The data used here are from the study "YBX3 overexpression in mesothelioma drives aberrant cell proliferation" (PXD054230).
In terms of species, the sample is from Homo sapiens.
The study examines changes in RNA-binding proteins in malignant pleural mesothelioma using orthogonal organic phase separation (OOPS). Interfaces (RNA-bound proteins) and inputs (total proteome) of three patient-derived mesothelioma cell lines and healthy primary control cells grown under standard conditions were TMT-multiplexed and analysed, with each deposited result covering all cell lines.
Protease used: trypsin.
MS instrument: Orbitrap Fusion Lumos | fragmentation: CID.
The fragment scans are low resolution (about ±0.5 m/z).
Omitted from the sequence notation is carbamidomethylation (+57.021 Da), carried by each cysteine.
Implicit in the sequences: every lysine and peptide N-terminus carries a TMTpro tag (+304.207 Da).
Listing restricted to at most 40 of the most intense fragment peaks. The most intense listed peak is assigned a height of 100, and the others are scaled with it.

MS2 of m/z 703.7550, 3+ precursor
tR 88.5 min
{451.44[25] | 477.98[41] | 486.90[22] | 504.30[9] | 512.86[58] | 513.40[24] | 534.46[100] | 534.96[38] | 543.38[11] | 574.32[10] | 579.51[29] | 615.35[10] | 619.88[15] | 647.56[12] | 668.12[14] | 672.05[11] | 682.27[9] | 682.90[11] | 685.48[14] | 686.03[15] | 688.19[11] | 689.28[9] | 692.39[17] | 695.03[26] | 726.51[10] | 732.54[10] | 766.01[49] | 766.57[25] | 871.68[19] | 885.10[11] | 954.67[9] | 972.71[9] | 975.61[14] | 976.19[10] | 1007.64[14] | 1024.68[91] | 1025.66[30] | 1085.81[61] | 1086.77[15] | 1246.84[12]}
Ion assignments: y1 +K = 451.44, y2 +Q = 579.51, y3 +F = 726.51, y6 +PSN = 1024.68, y6^2+ = 512.86, y8^2+ +TL = 619.88, b6 = 871.68, b7 +T = 972.71, b7^2+ = 486.90, b8 +L = 1085.81, b8^2+ = 543.38, b11^2+ +PSN = 692.39, b12^2+ +F = 766.01, y6-17 = 1007.64, b7-18 = 954.67, b7-18^2+ = 477.98, b8-18^2+ = 534.46, a4 = 647.56, y6 isotope = 1025.66, b8 isotope = 1086.77
Matches:
#1 LTVGPVTLPSNFQK (prob. 90%)
Modified residues: only the fixed ones
Molecular formula: C85[13C]14H163N19[15N]4O26
Calculated mass: 2108.2491 Da
Precursor error: -2.8 ppm
Cleavages seen: 6 of 13
Taxon: Homo sapiens
Measured neutral mass: 2108.243 Da
Residues the ladder does not order: L1-V6, P9-N11